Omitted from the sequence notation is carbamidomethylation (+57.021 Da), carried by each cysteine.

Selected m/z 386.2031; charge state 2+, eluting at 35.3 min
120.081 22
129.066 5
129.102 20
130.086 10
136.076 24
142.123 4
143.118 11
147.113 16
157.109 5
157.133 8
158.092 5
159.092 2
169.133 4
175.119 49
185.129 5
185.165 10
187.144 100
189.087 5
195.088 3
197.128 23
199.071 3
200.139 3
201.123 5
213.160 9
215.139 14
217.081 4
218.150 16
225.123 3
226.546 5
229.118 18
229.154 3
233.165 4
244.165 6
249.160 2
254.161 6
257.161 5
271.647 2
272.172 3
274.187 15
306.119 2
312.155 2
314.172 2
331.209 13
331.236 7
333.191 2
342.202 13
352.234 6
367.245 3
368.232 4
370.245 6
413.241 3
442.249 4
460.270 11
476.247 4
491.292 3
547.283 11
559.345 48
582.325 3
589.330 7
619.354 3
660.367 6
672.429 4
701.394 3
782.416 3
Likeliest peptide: [Gln->pyro-Glu]-QISEGVR (secure)
Molecular formula: C32H54N10O12; Calculated mass: 770.3923 Da; Precursor error: -0.8 ppm; Share of listed intensity explained: 22%; Backbone bonds with an ion: 6 of 6; Protein: Hydrogenase, Fe-only (Ferpe_0862, H9UBT3); Protein's organism: Fervidobacterium pennivorans; Neutral mass: 770.392 Da; Residues whose order the peaks leave open: none
Peak assignments: y1 = 175.119, a2 = 197.128, y2 = 274.187, y3 = 331.209, y5 = 547.283, y6 = 660.367, y1-NH3 = 158.092, y2-NH3 = 257.161, y1-H2O = 157.109, b2 = 225.123, b3 = 312.155

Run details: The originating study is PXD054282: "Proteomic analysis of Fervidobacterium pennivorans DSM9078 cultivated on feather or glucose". The biological material was derived from Fervidobacterium pennivorans DSM 9078. Sample conditions: strain: DSM 9078; genome: CP003260. The sample was digested using trypsin. Instrument | Orbitrap Exploris 480.